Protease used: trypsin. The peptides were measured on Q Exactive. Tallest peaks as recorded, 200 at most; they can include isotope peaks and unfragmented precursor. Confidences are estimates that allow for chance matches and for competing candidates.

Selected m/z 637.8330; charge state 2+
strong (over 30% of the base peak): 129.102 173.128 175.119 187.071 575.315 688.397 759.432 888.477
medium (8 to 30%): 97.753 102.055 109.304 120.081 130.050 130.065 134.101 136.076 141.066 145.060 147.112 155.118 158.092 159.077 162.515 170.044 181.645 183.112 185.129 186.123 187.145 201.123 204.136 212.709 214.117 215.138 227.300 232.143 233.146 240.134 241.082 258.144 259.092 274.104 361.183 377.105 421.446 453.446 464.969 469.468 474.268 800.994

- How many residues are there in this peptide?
  Peptide length = 12 residues.

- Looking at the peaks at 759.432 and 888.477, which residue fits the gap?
  They sit 129.045 apart, and that matches glutamate (E) (residue mass 129.043).

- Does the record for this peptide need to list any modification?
  Modifications to report: none.

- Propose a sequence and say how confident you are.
  1. LSGEEAITIADR (confidence 99%)

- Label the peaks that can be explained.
  102.06 immonium E | 145.06 internal SG | 158.09 y1-NH3 | 159.08 internal GE-CO | 173.13 a2 | 175.12 y1 | 183.11 b2-H2O | 185.13 internal AI | 187.07 internal GE | 187.15 internal IT-CO | 201.12 b2 | 215.14 internal IT | 240.13 b3-H2O | 241.08 internal EE-H2O | 258.14 b3 | 259.09 internal EE | 274.10 internal SGE | 361.18 y3 | 474.27 y4 | 575.32 y5 | 688.40 y6 | 759.43 y7 | 888.48 y8

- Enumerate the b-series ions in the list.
  b2 and b3.

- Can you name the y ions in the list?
  y1, y3, y4, y5, y6, y7 and y8.